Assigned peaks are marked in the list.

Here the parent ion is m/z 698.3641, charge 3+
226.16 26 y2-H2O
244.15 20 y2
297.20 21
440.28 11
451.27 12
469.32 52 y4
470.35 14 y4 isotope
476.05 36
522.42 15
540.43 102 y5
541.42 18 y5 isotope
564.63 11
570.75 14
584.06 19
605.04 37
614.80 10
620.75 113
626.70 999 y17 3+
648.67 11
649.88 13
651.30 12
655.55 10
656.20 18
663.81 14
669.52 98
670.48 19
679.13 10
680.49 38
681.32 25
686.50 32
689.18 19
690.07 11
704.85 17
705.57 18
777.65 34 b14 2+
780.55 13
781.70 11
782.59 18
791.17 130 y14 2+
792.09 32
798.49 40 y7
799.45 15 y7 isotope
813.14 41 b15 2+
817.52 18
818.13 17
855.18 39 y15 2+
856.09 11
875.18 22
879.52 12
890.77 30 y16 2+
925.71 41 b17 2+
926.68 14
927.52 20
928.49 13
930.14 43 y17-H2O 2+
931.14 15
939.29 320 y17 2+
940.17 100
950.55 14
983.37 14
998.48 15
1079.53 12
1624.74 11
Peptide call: SEPAKPKVEEAEEEAPKPK 0.99
Modifications: none
Formula: C91H149N23O33
Monoisotopic mass: 2092.0688 Da
Backbone bonds with an ion: 8 of 18
Protein's organism: Pisum sativum
Neutral mass: 2092.070 Da

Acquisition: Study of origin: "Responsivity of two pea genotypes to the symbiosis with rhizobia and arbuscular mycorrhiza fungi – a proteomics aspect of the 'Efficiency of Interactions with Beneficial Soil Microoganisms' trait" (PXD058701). The biological source of the sample is Lathyrus oleraceus. Recorded for this sample: strain: k-3358 (low responsive); material: root; treatment: non-inoculated control; time: 4 weeks growth; medium: non-sterile soil. enzyme=trypsin. Precursors were fragmented using CID; instrument: LTQ Orbitrap. Expect fragment mass errors of up to 0.5 m/z.